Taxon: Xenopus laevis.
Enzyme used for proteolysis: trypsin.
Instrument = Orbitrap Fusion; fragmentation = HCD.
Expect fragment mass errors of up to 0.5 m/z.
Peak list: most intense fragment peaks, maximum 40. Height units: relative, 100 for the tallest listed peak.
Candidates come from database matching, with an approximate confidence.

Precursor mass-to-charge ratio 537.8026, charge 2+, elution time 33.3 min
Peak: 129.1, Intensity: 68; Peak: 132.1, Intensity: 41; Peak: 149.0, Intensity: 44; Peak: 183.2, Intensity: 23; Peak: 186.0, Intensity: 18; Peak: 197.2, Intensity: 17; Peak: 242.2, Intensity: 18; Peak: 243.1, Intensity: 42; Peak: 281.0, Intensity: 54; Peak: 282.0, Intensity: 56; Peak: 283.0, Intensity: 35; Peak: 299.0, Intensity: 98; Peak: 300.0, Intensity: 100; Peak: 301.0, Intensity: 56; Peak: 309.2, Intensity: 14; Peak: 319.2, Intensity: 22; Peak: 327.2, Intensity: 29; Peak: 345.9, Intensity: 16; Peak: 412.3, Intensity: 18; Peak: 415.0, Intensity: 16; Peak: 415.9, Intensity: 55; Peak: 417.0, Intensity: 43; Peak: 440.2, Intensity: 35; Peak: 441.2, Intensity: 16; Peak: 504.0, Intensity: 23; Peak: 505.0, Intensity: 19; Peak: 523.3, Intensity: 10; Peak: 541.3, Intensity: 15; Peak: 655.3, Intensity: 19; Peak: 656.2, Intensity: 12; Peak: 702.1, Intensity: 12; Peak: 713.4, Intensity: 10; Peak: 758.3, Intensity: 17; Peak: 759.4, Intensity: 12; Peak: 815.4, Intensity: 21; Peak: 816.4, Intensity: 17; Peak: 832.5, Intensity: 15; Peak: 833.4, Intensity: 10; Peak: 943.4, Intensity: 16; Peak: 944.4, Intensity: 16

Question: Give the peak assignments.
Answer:
m/z 132.1: y1 +L
m/z 327.2: b3 +KVV
m/z 440.2: b4 +I
m/z 541.3: b5 +T
m/z 655.3: b6 +N
m/z 758.3: b7 +C
m/z 815.4: b8 +G
m/z 943.4: b9 +Q
m/z 309.2: b3-H2O
m/z 523.3: b5-H2O
m/z 412.3: a4
m/z 299.0: a3 or y3-H2O

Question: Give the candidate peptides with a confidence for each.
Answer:
- KVVITNCGQL: 99%